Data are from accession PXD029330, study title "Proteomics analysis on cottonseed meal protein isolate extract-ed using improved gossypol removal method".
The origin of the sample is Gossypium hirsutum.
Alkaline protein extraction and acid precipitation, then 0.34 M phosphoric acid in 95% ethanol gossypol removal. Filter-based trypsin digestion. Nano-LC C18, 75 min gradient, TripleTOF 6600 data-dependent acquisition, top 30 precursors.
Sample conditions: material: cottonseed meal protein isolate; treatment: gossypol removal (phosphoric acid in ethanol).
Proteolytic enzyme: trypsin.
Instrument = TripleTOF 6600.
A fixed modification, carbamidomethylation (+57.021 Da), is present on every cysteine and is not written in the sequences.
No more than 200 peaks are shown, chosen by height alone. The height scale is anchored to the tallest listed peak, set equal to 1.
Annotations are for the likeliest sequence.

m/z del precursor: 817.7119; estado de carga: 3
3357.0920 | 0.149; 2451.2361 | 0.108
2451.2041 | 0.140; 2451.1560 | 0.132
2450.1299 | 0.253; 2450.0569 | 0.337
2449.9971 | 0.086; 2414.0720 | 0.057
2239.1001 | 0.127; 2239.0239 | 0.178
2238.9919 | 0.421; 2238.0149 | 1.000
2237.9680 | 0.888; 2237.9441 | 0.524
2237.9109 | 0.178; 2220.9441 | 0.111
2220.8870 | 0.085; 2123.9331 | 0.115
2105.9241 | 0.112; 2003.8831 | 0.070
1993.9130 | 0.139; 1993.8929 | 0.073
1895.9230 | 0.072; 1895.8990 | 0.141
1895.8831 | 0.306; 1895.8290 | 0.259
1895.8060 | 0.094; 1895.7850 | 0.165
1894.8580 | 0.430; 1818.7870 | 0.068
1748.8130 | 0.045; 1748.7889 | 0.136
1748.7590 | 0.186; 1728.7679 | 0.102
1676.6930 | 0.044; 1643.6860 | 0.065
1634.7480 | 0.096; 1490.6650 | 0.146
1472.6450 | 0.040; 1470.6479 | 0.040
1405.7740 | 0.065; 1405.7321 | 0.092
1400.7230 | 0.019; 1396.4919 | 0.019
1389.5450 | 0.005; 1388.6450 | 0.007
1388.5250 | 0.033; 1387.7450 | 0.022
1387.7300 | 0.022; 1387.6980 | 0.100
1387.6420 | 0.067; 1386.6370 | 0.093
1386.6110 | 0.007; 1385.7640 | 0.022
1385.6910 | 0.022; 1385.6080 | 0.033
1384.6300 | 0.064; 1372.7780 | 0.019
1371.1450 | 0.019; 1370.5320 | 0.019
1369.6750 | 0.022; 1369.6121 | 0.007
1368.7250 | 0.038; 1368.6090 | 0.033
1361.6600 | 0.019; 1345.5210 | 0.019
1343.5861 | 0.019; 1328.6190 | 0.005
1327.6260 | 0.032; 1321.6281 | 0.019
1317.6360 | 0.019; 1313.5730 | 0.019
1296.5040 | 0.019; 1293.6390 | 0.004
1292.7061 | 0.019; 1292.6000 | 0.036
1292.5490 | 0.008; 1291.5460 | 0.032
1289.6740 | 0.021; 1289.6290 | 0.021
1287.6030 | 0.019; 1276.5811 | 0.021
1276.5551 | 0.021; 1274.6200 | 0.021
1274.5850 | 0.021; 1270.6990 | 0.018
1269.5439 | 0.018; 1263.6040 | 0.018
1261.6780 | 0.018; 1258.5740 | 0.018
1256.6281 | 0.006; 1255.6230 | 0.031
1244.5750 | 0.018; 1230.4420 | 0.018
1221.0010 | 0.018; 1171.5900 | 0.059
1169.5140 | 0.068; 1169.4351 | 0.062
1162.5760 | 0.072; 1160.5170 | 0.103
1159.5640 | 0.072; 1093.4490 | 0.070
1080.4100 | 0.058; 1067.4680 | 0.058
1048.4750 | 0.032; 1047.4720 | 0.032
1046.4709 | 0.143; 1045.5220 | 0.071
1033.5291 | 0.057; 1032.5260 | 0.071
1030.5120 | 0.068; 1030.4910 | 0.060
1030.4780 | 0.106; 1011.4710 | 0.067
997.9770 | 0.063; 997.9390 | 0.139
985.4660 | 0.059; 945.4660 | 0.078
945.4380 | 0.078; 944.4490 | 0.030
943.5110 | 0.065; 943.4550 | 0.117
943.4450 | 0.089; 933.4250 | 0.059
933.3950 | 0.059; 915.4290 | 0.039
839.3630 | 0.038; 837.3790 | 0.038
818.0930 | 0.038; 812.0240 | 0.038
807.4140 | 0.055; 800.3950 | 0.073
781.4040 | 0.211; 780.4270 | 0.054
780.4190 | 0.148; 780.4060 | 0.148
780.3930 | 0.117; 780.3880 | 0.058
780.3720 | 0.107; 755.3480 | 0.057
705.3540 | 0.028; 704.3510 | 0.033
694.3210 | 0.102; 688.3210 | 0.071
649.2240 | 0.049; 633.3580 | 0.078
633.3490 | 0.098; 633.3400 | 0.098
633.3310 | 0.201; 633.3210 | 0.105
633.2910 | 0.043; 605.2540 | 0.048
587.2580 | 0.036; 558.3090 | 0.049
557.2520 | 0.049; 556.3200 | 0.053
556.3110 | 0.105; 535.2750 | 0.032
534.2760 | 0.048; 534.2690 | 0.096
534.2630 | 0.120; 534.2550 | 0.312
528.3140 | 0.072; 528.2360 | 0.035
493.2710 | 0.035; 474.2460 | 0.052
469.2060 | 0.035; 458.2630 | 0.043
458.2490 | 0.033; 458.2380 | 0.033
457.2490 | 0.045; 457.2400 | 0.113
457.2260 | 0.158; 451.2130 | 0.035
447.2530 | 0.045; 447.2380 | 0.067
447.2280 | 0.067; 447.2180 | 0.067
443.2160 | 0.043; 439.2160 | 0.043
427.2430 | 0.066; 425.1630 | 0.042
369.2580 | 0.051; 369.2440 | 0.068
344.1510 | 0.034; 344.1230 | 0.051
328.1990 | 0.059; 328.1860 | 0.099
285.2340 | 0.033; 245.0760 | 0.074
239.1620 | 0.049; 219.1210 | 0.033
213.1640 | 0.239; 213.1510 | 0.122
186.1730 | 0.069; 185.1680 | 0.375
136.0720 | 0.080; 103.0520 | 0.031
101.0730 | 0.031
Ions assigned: nothing assigned
Shortlist: unknown